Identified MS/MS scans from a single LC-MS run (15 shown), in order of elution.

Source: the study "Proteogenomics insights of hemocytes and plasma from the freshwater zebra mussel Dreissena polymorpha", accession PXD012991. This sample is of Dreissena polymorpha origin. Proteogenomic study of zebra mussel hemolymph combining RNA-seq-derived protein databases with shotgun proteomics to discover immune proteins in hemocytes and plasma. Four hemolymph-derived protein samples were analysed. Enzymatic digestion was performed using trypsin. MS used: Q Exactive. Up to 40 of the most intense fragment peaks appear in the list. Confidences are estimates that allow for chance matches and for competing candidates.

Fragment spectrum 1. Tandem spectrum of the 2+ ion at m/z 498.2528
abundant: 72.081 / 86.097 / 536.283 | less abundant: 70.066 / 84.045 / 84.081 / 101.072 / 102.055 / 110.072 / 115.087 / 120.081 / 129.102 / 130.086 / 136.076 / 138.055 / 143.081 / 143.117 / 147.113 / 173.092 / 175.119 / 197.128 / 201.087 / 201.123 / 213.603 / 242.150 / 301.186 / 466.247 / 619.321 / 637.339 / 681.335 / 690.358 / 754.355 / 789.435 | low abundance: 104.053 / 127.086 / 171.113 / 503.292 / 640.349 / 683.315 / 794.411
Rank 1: AAVAM(+15.99)PYTR
ID confidence: 0.99
Next best: none
Bonds covered: 5 of 8
Order taken from the database: P6-T8
Interpreted peaks:
Imm-P 70.066
Imm-V 72.081
Imm-M 104.053
a2 115.087
Imm-Y 136.076
b2 143.081
y1 175.119
b3 242.150
y4 536.283
y5-64 619.321
y5 683.315
y6-64 690.358
y6 754.355

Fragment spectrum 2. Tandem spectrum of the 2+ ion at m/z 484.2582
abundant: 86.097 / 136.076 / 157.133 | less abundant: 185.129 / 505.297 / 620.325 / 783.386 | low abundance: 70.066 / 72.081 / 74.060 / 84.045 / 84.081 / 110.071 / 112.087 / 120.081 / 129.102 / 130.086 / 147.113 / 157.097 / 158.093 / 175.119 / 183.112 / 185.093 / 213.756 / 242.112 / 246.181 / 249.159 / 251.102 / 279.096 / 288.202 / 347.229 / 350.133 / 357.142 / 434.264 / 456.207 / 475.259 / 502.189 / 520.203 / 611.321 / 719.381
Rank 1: ALYDASTVK
ID confidence: 0.99
Next best: none
Bonds covered: 7 of 8
Order taken from the database: A1-L2
Interpreted peaks:
Imm-V 72.081
Imm-T 74.060
Imm-K-17 84.081
Imm-L/I 86.097
y1-18 129.102
y1-17 130.086
Imm-Y 136.076
y1 147.113
a2 157.133
b2 185.129
y2 246.181
int YD-28 251.102
int YD 279.096
y3 347.229
int YDA 350.133
y4 434.264
y5 505.297
y6 620.325
y7 783.386

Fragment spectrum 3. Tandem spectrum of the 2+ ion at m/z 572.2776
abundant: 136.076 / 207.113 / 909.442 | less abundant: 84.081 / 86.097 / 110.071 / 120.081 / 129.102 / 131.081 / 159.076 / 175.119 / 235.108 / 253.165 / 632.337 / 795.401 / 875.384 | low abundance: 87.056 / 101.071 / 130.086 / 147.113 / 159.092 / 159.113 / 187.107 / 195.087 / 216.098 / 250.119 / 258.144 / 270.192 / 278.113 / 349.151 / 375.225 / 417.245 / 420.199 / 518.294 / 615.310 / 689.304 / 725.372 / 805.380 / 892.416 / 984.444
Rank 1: AYNYNTLER
ID confidence: 0.99
Next best: none
Bonds covered: 6 of 8
Order taken from the database: A1-Y2, L7-E8
Interpreted peaks:
Imm-L/I 86.097
Imm-N 87.056
Imm-Y 136.076
y1 175.119
a2 207.113
int NT 216.098
b2 235.108
int YN-28 250.119
int YN 278.113
b3 349.151
y3 417.245
y4 518.294
y5-17 615.310
y5 632.337
y6 795.401
y7-17 892.416
y7 909.442

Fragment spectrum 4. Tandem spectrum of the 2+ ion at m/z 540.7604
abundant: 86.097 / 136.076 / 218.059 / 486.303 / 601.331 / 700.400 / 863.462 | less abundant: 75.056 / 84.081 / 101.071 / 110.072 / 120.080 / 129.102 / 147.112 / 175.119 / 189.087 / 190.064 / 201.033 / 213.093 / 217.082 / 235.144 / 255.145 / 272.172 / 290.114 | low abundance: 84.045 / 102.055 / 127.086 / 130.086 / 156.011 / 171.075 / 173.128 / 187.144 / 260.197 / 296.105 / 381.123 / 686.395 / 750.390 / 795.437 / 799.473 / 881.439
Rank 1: GC(+57.02)YVDTIPR
ID confidence: 0.99
Next best: none
Bonds covered: 6 of 8
Order taken from the database: G1-C2, T6-I7
Interpreted peaks:
Imm-L/I 86.097
Imm-Y 136.076
y1 175.119
int DT-28 189.087
a2 190.064
int DT 217.082
b2 218.059
y4-17^2 235.144
y2-17 255.145
y2 272.172
b3 381.123
y4 486.303
y5 601.331
y6 700.400
y7 863.462

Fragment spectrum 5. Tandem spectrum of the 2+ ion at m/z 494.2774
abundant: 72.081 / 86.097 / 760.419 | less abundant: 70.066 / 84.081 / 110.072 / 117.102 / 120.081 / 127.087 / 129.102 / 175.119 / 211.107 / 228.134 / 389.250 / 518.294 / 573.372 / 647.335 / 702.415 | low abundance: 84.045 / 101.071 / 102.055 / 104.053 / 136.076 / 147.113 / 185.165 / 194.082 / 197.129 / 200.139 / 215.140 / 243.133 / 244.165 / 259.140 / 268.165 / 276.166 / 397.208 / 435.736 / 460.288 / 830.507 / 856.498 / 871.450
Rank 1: VQLEELTR
ID confidence: 0.99
Next best: none
Bonds covered: 6 of 7
Order taken from the database: V1-Q2
Interpreted peaks:
Imm-V 72.081
Imm-E-18 84.045
Imm-L/I 86.097
Imm-Q 101.071
Imm-E 102.055
y1 175.119
int LT-18 197.129
a2 200.139
b2-17 211.107
int LT 215.140
b2 228.134
int LE 243.133
y2-17 259.140
y2 276.166
y3 389.250
y7-18^2 435.736
y4 518.294
y5 647.335
y6 760.419
y7-17 871.450

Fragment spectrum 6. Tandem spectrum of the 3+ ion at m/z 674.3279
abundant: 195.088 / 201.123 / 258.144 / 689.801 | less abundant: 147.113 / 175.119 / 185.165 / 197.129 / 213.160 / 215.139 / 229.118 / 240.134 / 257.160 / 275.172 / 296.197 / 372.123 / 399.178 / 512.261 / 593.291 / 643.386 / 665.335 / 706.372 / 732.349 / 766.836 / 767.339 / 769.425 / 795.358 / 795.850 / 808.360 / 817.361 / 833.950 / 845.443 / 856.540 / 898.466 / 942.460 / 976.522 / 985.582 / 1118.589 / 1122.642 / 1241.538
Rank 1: HGGFLSC(+57.02)SDRFNPGTLQK
ID confidence: 0.99
Next best: none
Bonds covered: 9 of 17
Order taken from the database: G3-F4, S6-N12, P13-G14
Interpreted peaks:
y1 147.113
b2 195.088
y2-18 257.160
y2-17 258.144
y2 275.172
b4 399.178
b5 512.261
y6 643.386
b12^2 689.801
b14^2 766.836
b14^2 iso1 767.339
b15-18^2 808.360
b15^2 817.361
y17^2 942.460

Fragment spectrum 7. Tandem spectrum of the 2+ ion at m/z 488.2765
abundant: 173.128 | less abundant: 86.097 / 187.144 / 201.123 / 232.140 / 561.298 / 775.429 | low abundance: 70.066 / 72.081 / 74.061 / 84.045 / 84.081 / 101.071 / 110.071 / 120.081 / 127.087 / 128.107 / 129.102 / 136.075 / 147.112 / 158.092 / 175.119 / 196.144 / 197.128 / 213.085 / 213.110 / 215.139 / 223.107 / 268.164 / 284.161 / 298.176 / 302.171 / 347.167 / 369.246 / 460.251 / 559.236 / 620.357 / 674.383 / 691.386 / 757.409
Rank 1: TVTLTLDGR
ID confidence: 0.99
Next best: none
Bonds covered: 7 of 8
Order taken from the database: T1-V2
Interpreted peaks:
Imm-V 72.081
a1 74.061
Imm-L/I 86.097
y1-17 158.092
a2 173.128
y1 175.119
int TL-28 187.144
int TL-18 197.128
b2 201.123
int TL 215.139
y2 232.140
b3-18 284.161
b3 302.171
y3 347.167
y4 460.251
y5 561.298
y6 674.383
y7 775.429

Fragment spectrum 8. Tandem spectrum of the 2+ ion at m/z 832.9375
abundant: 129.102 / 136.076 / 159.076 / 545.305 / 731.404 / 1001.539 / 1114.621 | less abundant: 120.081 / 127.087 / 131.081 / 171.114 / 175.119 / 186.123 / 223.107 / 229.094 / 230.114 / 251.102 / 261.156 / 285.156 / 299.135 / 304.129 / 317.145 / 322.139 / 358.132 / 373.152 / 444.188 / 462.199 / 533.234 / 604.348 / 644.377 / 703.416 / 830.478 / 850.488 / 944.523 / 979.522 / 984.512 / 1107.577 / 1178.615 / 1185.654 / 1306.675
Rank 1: SAASYALGNVSVGNLNK
ID confidence: 0.99
Next best: none
Bonds covered: 12 of 16
Order taken from the database: S1-A2, G13-L15, N16-K17
Interpreted peaks:
y1-18 129.102
a2 131.081
Imm-Y 136.076
b2 159.076
int LG 171.114
int SY-28 223.107
b3 230.114
int SY 251.102
y2 261.156
int LGN 285.156
b4-18 299.135
int ASY-18 304.129
b4 317.145
int ASY 322.139
b5-18 462.199
b6-18 533.234
y5 545.305
y6 644.377
y7 731.404
y8 830.478
y9 944.523
y10-17 984.512
y10 1001.539
y11 1114.621
y12 1185.654

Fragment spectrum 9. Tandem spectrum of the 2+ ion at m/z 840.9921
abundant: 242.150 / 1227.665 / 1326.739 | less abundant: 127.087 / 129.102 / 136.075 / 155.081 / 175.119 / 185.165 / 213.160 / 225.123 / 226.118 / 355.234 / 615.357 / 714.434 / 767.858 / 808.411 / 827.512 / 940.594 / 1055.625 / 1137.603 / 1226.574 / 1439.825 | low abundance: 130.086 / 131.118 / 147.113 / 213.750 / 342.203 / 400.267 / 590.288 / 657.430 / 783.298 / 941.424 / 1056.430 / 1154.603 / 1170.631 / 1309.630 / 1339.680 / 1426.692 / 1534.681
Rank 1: IQIVGDDLLVTNPKR
ID confidence: 0.90
Next best: none
Bonds covered: 9 of 14
Order taken from the database: I1-Q2, G5-D6, L9-V10, T11-N12, P13-K14
Interpreted peaks:
y1 175.119
int IV-28 185.165
int IV 213.160
b2-17 225.123
b2 242.150
int DLL 342.203
b3 355.234
y3 400.267
y5 615.357
y7 827.512
y8 940.594
y9 1055.625
y11 1227.665
y12 1326.739
y13 1439.825

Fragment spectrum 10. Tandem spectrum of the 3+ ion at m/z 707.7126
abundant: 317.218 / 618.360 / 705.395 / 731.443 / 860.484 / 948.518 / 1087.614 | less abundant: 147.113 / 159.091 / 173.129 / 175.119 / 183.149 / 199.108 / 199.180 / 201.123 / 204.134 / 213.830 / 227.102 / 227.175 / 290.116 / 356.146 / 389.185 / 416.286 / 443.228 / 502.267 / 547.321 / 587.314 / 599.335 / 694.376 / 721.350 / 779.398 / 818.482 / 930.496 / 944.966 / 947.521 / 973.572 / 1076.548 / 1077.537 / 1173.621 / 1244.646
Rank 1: VKGTDKTFAPEEISAMVLGK
ID confidence: 0.99
Next best: none
Bonds covered: 12 of 19
Order taken from the database: V1-F8
Interpreted peaks:
y1 147.113
int IS-28 173.129
int PE-28 199.108
int IS 201.123
y2 204.134
int PE 227.102
int SAM 290.116
y3 317.218
int PEE 356.146
int SAMV 389.185
y4 416.286
y5 547.321
y11^2 587.314
y6 618.360
y7 705.395
b15-17^2 779.398
y8 818.482
b9-18 930.496
y9 947.521
b9 948.518
y10 1076.548
y11 1173.621
y12 1244.646

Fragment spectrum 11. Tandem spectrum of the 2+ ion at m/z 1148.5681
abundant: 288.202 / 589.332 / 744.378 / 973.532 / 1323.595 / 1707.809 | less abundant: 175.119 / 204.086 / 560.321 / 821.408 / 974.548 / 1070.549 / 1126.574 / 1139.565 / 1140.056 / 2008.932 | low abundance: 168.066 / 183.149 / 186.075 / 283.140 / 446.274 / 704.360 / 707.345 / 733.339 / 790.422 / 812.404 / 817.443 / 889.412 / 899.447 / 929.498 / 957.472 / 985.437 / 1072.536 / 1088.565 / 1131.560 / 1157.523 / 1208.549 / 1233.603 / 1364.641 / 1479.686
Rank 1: GFFTQIDRNEDGVIDTAEIR
ID confidence: 0.90
Next best: none
Bonds covered: 8 of 19
Order taken from the database: G1-D7, R8-E10, G12-V13, T16-E18
Interpreted peaks:
y1 175.119
y2 288.202
y5 589.332
y6 704.360
y13^2 744.378
y7 817.443
y9 973.532
y10-18 1070.549
y10 1088.565
precursor-18^2 1139.565
precursor-17^2 1140.056
b11 1323.595
b13 1479.686
b15 1707.809
b18 2008.932

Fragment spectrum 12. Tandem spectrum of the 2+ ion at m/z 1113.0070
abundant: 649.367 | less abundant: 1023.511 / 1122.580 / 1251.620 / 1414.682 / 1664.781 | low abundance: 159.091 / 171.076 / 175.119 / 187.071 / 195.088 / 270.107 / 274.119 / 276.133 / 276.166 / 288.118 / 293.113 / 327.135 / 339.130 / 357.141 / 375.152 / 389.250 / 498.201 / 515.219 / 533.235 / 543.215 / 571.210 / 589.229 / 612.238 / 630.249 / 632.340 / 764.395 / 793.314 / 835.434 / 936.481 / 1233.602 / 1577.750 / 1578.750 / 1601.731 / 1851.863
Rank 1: ADTSWSYYEVSTADPYLTR
ID confidence: 0.99
Next best: none
Bonds covered: 16 of 18
Order taken from the database: A1-D2, P15-Y16
Interpreted peaks:
Imm-W 159.091
y1 175.119
b2 187.071
b3-18 270.107
int SW 274.119
y2 276.166
b3 288.118
int YE 293.113
int YY 327.135
b4-18 357.141
b4 375.152
y3 389.250
b5-18 543.215
b6-18 630.249
y5-17 632.340
y5 649.367
y6 764.395
b7-18 793.314
y7 835.434
y8 936.481
y9 1023.511
y10 1122.580
y11-18 1233.602
y11 1251.620
y12 1414.682
y13 1577.750
y13 iso1 1578.750
y14 1664.781

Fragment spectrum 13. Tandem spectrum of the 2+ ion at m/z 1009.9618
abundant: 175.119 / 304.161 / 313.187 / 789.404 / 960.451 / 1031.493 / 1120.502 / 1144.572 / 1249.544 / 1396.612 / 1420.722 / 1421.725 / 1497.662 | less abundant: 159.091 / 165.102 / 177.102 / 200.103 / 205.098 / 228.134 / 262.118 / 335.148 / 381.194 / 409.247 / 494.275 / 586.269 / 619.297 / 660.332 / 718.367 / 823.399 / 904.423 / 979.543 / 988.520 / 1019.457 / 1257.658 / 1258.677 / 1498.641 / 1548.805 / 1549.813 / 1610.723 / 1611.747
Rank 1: GFGFLTFETDDAVNAVC(+57.02)R
ID confidence: 0.90
Next best: none
Bonds covered: 13 of 17
Order taken from the database: G1-F2, F4-L5, N14-V16
Interpreted peaks:
y1 175.119
a2 177.102
b2 205.098
b3 262.118
y2 335.148
y5 619.297
y6 718.367
y7 789.404
y8 904.423
y9 1019.457
y10 1120.502
y11 1249.544
y12 1396.612
y13 1497.662

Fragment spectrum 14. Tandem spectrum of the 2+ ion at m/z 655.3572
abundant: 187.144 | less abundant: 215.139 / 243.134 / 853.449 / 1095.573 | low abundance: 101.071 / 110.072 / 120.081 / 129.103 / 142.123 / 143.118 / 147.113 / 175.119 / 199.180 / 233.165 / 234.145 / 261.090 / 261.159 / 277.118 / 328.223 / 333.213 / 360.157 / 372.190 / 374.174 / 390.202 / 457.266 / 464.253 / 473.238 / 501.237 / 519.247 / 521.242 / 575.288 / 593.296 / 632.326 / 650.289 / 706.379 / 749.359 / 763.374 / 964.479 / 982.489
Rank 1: TIIEFIEMVSK
ID confidence: 0.99
Next best: none
Bonds covered: 9 of 10
Order taken from the database: T1-I2
Interpreted peaks:
Imm-F 120.081
y1-18 129.103
y1 147.113
a2 187.144
b2 215.139
int FI-28 233.165
y2 234.145
int IE 243.134
int EM 261.090
int FI 261.159
int EF 277.118
b3 328.223
y3 333.213
int EMV 360.157
int IEF-18 372.190
int IEM 374.174
int IEF 390.202
b4 457.266
y4 464.253
int EFIE 519.247
int FIEM 521.242
y5-18 575.288
y5 593.296
y6 706.379
y7 853.449
y8-18 964.479
y8 982.489
y9 1095.573

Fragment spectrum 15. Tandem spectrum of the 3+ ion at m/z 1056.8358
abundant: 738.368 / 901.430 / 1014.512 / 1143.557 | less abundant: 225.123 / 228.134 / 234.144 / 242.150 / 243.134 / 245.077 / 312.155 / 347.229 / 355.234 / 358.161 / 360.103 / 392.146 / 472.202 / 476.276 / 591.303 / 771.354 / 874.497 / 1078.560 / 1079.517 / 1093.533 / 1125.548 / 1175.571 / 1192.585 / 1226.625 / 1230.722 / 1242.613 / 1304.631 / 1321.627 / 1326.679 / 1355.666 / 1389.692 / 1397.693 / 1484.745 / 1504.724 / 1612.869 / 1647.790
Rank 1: ELSSSGDIQKFEVDEDFVELYFDELSK
ID confidence: 0.99
Next best: none
Bonds covered: 15 of 26
Order taken from the database: E1-L2, S3-G6, D7-F11, V13-E15, S26-K27
Interpreted peaks:
b2-18 225.123
y2 234.144
int IQ 242.150
b2 243.134
int DE 245.077
b3-18 312.155
y3 347.229
int DEL 358.161
int DED 360.103
int EDF 392.146
y4 476.276
y5 591.303
y6 738.368
b8-18 771.354
y7 901.430
y8 1014.512
y9-18 1125.548
y9 1143.557
b11-17 1175.571
b11 1192.585
y10 1242.613
y21^2 1304.631
b12 1321.627
y11 1389.692
y12 1504.724